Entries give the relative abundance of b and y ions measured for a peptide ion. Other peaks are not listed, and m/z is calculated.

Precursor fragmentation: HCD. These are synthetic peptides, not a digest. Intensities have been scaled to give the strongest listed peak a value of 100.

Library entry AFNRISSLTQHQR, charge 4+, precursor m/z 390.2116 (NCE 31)
175.1190 49% (y1)
219.1128 11% (b2)
220.6219 25% (y3++)
245.1321 9% (b4++)
303.1775 46% (y2)
335.1750 25% (y5++)
391.7170 10% (y6++)
409.2302 6% (y10+++)
419.2229 3% (b11+++)
435.2330 14% (y7++)
440.2365 100% (y3)
447.2445 42% (y11+++)
478.7491 9% (y8++)
489.2568 13% (b4)
496.2673 30% (y12+++)
568.2950 69% (y4)
602.3409 3% (b5)
613.3416 2% (y10++)
669.3427 73% (y5)
689.3729 2% (b6)
776.4050 3% (b7)
782.4268 7% (y6)
869.4588 2% (y7)
956.4908 2% (y8)

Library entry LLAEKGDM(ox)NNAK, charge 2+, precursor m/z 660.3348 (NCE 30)
147.1128 26% (y1)
227.1754 66% (b2)
298.2125 27% (b3)
332.1928 6% (y3)
427.2551 16% (b4)
447.2109 15% (y8++)
511.7322 17% (y9++)
547.2507 61% (y10++)
551.7635 4% (b10++)
593.2712 100% (y5)
603.7928 36% (y11++)
727.3985 6% (b7)
765.3196 54% (y7)
893.4146 26% (y8)
1022.4572 21% (y9)
1093.4943 38% (y10)

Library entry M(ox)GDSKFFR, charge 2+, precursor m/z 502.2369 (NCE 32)
175.1190 30% (y1)
205.0641 22% (b2)
299.1790 4% (y4++)
320.0911 14% (b3)
322.1874 29% (y2)
342.6950 29% (y5++)
400.2085 13% (y6++)
407.1231 5% (b4)
428.7192 21% (y7++)
469.2558 100% (y3)
597.3508 22% (y4)
682.2865 2% (b6)
684.3828 58% (y5)
799.4097 23% (y6)
829.3549 1% (b7)
856.4312 33% (y7)

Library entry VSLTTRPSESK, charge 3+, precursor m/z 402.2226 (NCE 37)
147.1128 59% (y1)
187.1077 26% (b2)
234.1448 95% (y2)
363.1874 4% (y3)
402.7141 5% (y7++)
450.2195 7% (y4)
453.2380 19% (y8++)
509.7800 10% (y9++)
547.2722 36% (y5)
553.2960 11% (y10++)
703.3734 10% (y6)
804.4210 41% (y7)
905.4687 100% (y8)
1018.5527 2% (y9)

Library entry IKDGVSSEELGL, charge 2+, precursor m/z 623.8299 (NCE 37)
132.1019 74% (y1)
189.1234 100% (y2)
242.1863 9% (b2)
302.2074 11% (y3)
344.1872 1% (b7++)
357.2133 9% (b3)
408.7085 2% (b8++)
414.2347 5% (b4)
473.2298 2% (b9++)
513.3031 13% (b5)
600.3351 8% (b6)
687.3672 5% (b7)
816.4098 16% (b8)
945.4524 42% (b9)
1058.5364 6% (b10)
1115.5579 4% (b11)
1133.5685 2% (y11)

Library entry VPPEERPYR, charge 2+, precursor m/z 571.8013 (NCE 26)
175.1190 22% (y1)
197.1284 14% (b2)
360.6930 20% (y5++)
435.2350 6% (y3)
473.7407 25% (y7++)
522.2671 100% (y8++)
552.2664 7% (b5)
591.3362 13% (y4)
708.3675 6% (b6)
720.3787 7% (y5)
946.4741 30% (y7)
968.4836 13% (b8)

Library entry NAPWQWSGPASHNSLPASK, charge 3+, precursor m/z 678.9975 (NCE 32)
147.1128 39% (y1)
186.0873 25% (b2)
234.1448 27% (y2)
283.1401 19% (b3)
402.2347 100% (y4)
427.2299 9% (y8++)
470.7460 8% (y9++)
554.7909 23% (y11++)
583.3016 29% (y12++)
602.3508 10% (y6)
626.8177 50% (y13++)
716.3937 19% (y7)
719.8573 55% (y14++)
783.8866 39% (y15++)
853.4526 11% (y8)
876.9263 21% (y16++)
925.4526 34% (y17++)
940.4847 18% (y9)
1165.5961 17% (y12)
1252.6281 23% (y13)
1438.7074 12% (y14)

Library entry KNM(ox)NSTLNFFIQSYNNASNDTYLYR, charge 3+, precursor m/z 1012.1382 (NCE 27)
175.1190 25% (y1)
243.1452 4% (b2)
338.1823 40% (y2)
390.1806 4% (b3)
451.2664 39% (y3)
460.2187 11% (b8++)
504.2235 4% (b4)
533.7529 51% (b9++)
591.2555 4% (b5)
607.2872 24% (b10++)
614.3297 20% (y4)
663.8292 10% (b11++)
692.3032 6% (b6)
715.3774 24% (y5)
771.3745 14% (b13++)
805.3873 26% (b7)
830.4043 27% (y6)
854.8817 7% (y14++)
911.4238 6% (y15++)
919.4302 32% (b8)
944.4472 32% (y7)
966.9491 5% (b16++)
1002.4677 19% (b17++)
1031.4792 100% (y8)
1066.4987 47% (b9)
1102.5164 55% (y9)
1213.5670 45% (b10)
1216.5593 43% (y10)
1326.6511 38% (b11)
1330.6022 62% (y11)
1454.7097 18% (b12)
1493.6655 26% (y12)
1541.7417 4% (b13)
1580.6976 33% (y13)
1708.7561 18% (y14)

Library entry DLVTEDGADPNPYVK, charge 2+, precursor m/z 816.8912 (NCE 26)
147.1128 17% (y1)
229.1183 91% (b2)
246.1812 8% (y2)
328.1867 48% (b3)
409.2445 3% (y3)
429.2344 24% (b4)
506.2973 33% (y4)
558.2770 7% (b5)
602.7776 4% (y11++)
620.3402 3% (y5)
653.3015 16% (y12++)
673.3039 7% (b6)
702.8357 14% (y13++)
717.3930 100% (y6)
730.3254 4% (b7)
801.3625 7% (b8)
832.4199 38% (y7)
903.4570 15% (y8)
916.3894 9% (b9)
960.4785 46% (y9)
1075.5055 72% (y10)
1127.4851 5% (b11)
1204.5481 32% (y11)
1305.5957 77% (y12)
1387.6012 3% (b13)
1404.6642 6% (y13)
1486.6697 3% (b14)

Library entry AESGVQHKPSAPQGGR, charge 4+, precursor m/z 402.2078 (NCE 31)
175.1190 8% (y1)
201.0870 43% (b2)
257.6403 100% (y5++)
289.1619 87% (y3)
385.2012 9% (y8++)
417.2205 55% (y4)
440.2373 16% (y13+++)
449.2487 18% (y9++)
469.2480 32% (y14+++)
514.2732 93% (y5)
517.7781 10% (y10++)
631.3416 10% (y12++)
659.8524 8% (y13++)
672.3423 12% (y7)
769.3951 66% (y8)
897.4901 11% (y9)

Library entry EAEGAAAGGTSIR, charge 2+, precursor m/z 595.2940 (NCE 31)
175.1190 6% (y1)
201.0870 24% (b2)
288.2030 2% (y2)
330.1296 7% (b3)
366.7036 2% (y8++)
375.2350 5% (y3)
387.1510 4% (b4)
430.7329 1% (y10++)
458.1881 9% (b5)
476.2827 3% (y4)
495.2542 3% (y11++)
529.2253 8% (b6)
533.3042 15% (y5)
590.3256 100% (y6)
600.2624 5% (b7)
661.3628 86% (y7)
732.3999 94% (y8)
803.4370 19% (y9)
860.4584 45% (y10)
989.5010 15% (y11)

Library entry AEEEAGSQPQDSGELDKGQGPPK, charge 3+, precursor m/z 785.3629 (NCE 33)
147.1128 1% (y1)
201.0870 34% (b2)
244.1656 3% (y2)
330.1296 18% (b3)
341.2183 9% (y3)
398.2398 9% (y4)
459.1722 7% (b4)
470.2665 1% (y9++)
526.2984 2% (y5)
530.2093 3% (b5)
583.3198 7% (y6)
587.2308 2% (b6)
606.8146 6% (y12++)
664.3281 4% (y13++)
674.2628 2% (b7)
711.4148 9% (y7)
728.3574 5% (y14++)
776.8837 100% (y15++)
802.3214 2% (b8)
826.4418 5% (y8)
840.9130 2% (y16++)
884.4290 6% (y17++)
912.9398 22% (y18++)
939.5258 5% (y9)
948.4583 18% (y19++)
1012.9796 6% (y20++)
1077.5009 6% (y21++)
1125.5898 5% (y11)
1212.6219 9% (y12)
1327.6488 7% (y13)
1455.7074 1% (y14)
1552.7601 11% (y15)

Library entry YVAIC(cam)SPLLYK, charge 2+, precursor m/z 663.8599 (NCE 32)
147.1128 9% (y1)
263.1390 99% (b2)
310.1761 18% (y2)
334.1761 79% (b3)
423.2602 15% (y3)
440.7335 4% (y7++)
447.2602 4% (b4)
497.2755 1% (y8++)
536.3442 2% (y4)
607.2908 1% (b5)
633.3970 41% (y5)
720.4291 45% (y6)
880.4597 88% (y7)
993.5438 32% (y8)
1064.5809 100% (y9)
1163.6493 5% (y10)

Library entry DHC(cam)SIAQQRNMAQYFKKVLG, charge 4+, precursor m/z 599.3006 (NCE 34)
189.1234 22% (y2)
253.0931 100% (b2)
342.6421 2% (b6++)
346.2287 6% (y6++)
404.1842 4% (b10+++)
413.1238 18% (b3)
416.2867 10% (y4)
427.7604 8% (y7++)
447.8644 2% (b11+++)
491.7896 4% (y8++)
500.1558 9% (b4)
544.3817 10% (y5)
548.7513 5% (b9++)
605.7727 40% (b10++)
613.2399 7% (b5)
632.3489 2% (y16+++)
661.3595 5% (y17+++)
671.2930 19% (b11++)
684.2770 4% (b6)
691.4501 8% (y6)
703.0035 4% (b17+++)
714.7031 6% (y18+++)
736.0263 4% (b18+++)
770.8408 12% (b13++)
852.3725 2% (b14++)
855.9590 2% (y14++)
891.4776 4% (y15++)
982.5720 2% (y8)